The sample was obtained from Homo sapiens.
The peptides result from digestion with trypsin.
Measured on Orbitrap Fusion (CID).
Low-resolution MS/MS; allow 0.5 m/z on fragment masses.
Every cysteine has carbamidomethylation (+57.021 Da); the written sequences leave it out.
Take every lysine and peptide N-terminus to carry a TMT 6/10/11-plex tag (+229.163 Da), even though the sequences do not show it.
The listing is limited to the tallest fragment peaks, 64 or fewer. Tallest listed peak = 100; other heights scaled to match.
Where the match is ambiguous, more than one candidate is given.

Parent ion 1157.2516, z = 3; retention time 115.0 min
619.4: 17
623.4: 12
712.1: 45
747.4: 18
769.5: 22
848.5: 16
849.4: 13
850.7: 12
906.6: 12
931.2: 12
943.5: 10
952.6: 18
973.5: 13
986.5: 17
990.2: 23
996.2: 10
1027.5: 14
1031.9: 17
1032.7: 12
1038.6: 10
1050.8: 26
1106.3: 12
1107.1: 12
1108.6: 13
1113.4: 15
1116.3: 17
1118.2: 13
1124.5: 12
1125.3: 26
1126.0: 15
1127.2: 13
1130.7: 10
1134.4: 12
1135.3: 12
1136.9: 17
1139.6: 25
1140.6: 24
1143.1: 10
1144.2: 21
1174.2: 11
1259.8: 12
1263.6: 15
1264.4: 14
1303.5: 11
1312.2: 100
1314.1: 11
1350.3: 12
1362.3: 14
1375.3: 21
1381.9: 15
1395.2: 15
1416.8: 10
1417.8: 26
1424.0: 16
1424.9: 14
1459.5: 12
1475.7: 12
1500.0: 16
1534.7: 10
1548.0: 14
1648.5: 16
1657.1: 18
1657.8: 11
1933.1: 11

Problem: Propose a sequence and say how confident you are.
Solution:
#1 ELFQTPGHTEESMTDDKITEVSCK - near certain

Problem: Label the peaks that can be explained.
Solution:
y8++	712.1
b8	1139.6
y9++	769.5
y6	952.6
b4	747.4
b3	619.4
y13++	986.5
y22++	1500.0
b5	848.5
b23++	1548.0
y20++	1362.3
b18++	1259.8
y3	623.4

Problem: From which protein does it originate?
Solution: Proliferation marker protein Ki-67 (MKI67, P46013), residues 1959 to 1982.